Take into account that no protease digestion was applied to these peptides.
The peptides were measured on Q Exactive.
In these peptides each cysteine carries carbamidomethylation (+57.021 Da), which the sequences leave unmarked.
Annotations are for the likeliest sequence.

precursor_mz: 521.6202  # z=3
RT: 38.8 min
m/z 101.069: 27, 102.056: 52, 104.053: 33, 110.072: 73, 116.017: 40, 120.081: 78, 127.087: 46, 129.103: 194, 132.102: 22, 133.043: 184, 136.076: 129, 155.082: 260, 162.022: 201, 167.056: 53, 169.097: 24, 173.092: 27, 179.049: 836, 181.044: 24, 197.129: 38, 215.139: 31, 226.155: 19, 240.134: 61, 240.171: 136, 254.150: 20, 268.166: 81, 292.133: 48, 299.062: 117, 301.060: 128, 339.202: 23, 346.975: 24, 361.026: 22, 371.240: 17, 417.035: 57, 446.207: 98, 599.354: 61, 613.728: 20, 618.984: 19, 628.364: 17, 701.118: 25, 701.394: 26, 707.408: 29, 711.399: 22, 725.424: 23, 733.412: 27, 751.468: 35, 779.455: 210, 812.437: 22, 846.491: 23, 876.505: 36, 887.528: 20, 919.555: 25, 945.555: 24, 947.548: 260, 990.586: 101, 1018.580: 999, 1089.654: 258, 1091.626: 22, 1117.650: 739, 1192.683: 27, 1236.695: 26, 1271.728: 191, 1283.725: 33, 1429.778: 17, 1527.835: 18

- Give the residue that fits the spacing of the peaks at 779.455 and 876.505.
  It works out to 97.050, which fits proline (P) (residue mass 97.053).

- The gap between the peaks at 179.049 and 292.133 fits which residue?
  The match is leucine or isoleucine (L/I): gap 113.084, residue mass 113.084.

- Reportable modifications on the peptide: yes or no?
  No, there is none to report.

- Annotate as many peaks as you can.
  1018.580 b10 | 179.049 y1 | 1117.650 b11 | 155.082 b2-H2O | 947.548 b9 | 1089.654 a11 | 779.455 b7 | 1271.728 b13 | 133.043 C(cam) immonium | 990.586 a10 | 446.207 y4 | 268.166 b3-H2O | 110.072 H immonium | 240.134 int(PAA) | 292.133 y2 | 197.129 int(VP) | 876.505 b8 | 173.092 b2 | 169.097 int(PA) | 339.202 int(VPAA) | 254.150 int(VPG)

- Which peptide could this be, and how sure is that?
    TALHRTVPAAVPGIC (prob. 99%)

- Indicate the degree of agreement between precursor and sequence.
  The expected m/z is 521.6206, making the error -0.7 ppm.

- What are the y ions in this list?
  y1, y2 and y4.

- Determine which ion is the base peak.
  Ion b10 is the peak at m/z 1018.580: the first 10 residues (TALHRTVPAA), charge 1+.

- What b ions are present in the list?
  b2, b7, b8, b9, b10, b11 and b13.